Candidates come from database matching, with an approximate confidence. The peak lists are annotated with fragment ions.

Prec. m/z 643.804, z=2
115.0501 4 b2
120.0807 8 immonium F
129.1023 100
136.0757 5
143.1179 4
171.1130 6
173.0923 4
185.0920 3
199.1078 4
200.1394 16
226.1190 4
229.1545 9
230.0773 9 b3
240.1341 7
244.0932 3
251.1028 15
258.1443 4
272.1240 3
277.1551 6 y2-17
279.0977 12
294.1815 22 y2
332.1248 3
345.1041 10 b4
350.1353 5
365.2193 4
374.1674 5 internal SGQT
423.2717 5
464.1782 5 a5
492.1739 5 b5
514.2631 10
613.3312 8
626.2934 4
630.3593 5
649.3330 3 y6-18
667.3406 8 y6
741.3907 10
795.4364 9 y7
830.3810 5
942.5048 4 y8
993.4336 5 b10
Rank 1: GGDDFKSGQTKF
Assignment confidence: very high
Molecular formula: C56H83N15O20
Calculated mass: 1285.5939 Da
Cleavages seen: 6 of 11
Observed mass: 1285.593 Da
Stretches of unproven order: S7-T10, K11-F12

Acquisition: The sample analysed here came from Caenorhabditis elegans. Conditions of this sample: strain: syp-4::ha(ie29); gfp::cosa-1(meIs8); genotype: HA-tagged SYP-4, GFP-tagged COSA-1; material: meiotic nuclei from germline; time: young adult (48 hours after L1); medium: peptone-enriched nematode growth medium with E. coli OP50; treatment: bait: anti-HA antibody (SYP-4::HA); extract: anti-HA immunoprecipitation, in-gel digestion. The digest was prepared with chymotrypsin.